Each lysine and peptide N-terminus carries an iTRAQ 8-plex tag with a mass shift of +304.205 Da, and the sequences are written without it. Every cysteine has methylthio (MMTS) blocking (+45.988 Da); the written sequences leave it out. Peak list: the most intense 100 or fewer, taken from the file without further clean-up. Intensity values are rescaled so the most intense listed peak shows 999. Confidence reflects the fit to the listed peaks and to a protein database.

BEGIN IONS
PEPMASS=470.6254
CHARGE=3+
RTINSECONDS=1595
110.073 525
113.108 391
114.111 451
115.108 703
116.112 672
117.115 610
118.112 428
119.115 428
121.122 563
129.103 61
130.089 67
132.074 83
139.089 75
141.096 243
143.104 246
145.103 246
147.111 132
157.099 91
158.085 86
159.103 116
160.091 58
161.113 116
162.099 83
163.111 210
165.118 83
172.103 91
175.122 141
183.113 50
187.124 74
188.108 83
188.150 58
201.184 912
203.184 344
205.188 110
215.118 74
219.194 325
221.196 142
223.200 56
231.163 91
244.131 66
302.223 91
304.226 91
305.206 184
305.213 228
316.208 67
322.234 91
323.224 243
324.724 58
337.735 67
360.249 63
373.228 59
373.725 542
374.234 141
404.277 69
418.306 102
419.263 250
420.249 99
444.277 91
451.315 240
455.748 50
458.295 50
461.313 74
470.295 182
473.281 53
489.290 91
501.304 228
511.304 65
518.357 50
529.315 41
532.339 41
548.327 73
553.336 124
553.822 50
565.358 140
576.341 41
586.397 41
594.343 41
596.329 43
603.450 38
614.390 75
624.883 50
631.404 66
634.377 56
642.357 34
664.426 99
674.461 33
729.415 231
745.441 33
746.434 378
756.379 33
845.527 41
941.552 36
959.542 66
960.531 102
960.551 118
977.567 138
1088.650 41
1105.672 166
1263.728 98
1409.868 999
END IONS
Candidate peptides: {"RGLDVNK": "95%"}
Formula: C47[13C]14H108N18[15N]2O17
Intensity explained: 48%
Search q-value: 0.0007
Organism: Homo sapiens
Precursor neutral mass: 1408.854 Da
Interpreted peaks:
451.315  y(1)
565.358  y(2)
664.426  y(3)
461.313  b(1)
231.163  b(1) 2+
631.404  b(3)
316.208  b(3) 2+
746.434  b(4)
373.725  b(4) 2+
845.527  b(5)
959.542  b(6)
548.327  y(2)-NH3
501.304  b(2)-NH3
614.390  b(3)-NH3
729.415  b(4)-NH3
941.552  b(6)-H2O
1409.868  prec
305.213  intact tag
113.108  reporter ion
114.111  reporter ion
115.108  reporter ion
116.112  reporter ion
117.115  reporter ion
118.112  reporter ion
119.115  reporter ion
121.122  reporter ion

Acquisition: The specimen is from Homo sapiens. Digestion of the proteins employed trypsin. What were the spectra measured on? TripleTOF 5600.